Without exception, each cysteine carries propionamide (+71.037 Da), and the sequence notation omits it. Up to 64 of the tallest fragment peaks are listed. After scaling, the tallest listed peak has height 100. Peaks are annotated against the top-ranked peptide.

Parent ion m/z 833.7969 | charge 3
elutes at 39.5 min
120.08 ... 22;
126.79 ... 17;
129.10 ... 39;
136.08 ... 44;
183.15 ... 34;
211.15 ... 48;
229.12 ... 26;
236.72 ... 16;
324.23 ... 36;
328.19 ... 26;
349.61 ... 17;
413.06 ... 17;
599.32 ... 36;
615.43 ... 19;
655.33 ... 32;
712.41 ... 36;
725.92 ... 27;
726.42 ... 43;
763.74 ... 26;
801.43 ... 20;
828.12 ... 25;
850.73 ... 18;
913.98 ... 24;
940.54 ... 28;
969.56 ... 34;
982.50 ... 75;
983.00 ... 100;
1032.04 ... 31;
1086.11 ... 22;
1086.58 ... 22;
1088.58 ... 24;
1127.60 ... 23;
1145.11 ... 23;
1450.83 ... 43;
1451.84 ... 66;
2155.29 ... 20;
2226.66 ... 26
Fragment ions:
m/z 599.32: y5
m/z 712.41: y6
m/z 969.56: y8
m/z 913.98: y15++
m/z 982.50: y16++
m/z 1032.04: y17++
m/z 1088.58: y18++
m/z 1145.11: y19++
m/z 211.15: b2
m/z 324.23: b3
m/z 183.15: a2
m/z 828.12: precursor-NH3+++
m/z 136.08: Y immonium
m/z 983.00: y16++ M+1
Putative peptide: PLILVHYDTYTTIEKISHLSR (highly likely, 90%)
Formula: C115H183N29O33 | Error: +6.2 ppm | Explained intensity: 48% | Cleavages seen: 8 of 20 | Protein: DRTGG domain-containing protein (SAMN02745219_01242, A0A1M6EMC6) | Neutral mass: 2498.369 Da

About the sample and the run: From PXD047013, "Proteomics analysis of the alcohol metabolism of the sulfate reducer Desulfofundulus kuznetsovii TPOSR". This sample is of Desulfofundulus sp. TPOSR origin. The sample: strain: TPOSR (DSM 110707); genome: GCF_011393055.1; material: cells; treatment: lactate (20 mM) as electron donor; time: mid-exponential phase. The sample was digested using trypsin. Measured on Orbitrap Exploris 480 (HCD).